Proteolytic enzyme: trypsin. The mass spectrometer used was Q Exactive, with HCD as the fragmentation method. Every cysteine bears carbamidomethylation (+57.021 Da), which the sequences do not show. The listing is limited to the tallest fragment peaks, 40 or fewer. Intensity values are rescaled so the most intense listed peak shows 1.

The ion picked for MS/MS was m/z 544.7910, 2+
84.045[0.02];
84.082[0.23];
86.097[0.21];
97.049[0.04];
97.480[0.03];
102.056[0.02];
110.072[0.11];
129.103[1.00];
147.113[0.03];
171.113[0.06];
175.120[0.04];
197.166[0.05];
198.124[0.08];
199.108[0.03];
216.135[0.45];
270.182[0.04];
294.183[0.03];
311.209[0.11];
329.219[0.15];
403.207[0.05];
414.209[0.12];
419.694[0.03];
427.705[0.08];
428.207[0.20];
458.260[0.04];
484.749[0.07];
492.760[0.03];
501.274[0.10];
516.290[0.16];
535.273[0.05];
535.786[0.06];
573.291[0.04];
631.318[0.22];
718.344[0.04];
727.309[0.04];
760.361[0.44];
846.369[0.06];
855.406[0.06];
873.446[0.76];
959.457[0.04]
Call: SKLEDLNNR
P(correct): 99%
PTMs: none | Calculated mass: 1087.5622 Da | Bond coverage: 7 of 8 | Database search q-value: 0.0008 | Measured neutral mass: 1087.567 Da | Order not shown by the fragments: none
Explained peaks:
84.045[0.02] = E-H2O immonium;
84.082[0.23] = K-NH3 immonium;
86.097[0.21] = L/I immonium;
97.049[0.04] = n/a;
97.480[0.03] = n/a;
102.056[0.02] = E immonium;
110.072[0.11] = n/a;
129.103[1.00] = n/a;
147.113[0.03] = n/a;
171.113[0.06] = n/a;
175.120[0.04] = y1;
197.166[0.05] = n/a;
198.124[0.08] = b2-H2O;
199.108[0.03] = b2-NH3;
216.135[0.45] = b2;
270.182[0.04] = n/a;
294.183[0.03] = n/a;
311.209[0.11] = b3-H2O;
329.219[0.15] = b3;
403.207[0.05] = y3;
414.209[0.12] = n/a;
419.694[0.03] = n/a;
427.705[0.08] = n/a;
428.207[0.20] = n/a;
458.260[0.04] = b4;
484.749[0.07] = n/a;
492.760[0.03] = y8-NH3^2;
501.274[0.10] = y8^2;
516.290[0.16] = y4;
535.273[0.05] = n/a;
535.786[0.06] = p-H2O^2;
573.291[0.04] = b5;
631.318[0.22] = y5;
718.344[0.04] = n/a;
727.309[0.04] = n/a;
760.361[0.44] = y6;
846.369[0.06] = n/a;
855.406[0.06] = n/a;
873.446[0.76] = y7;
959.457[0.04] = n/a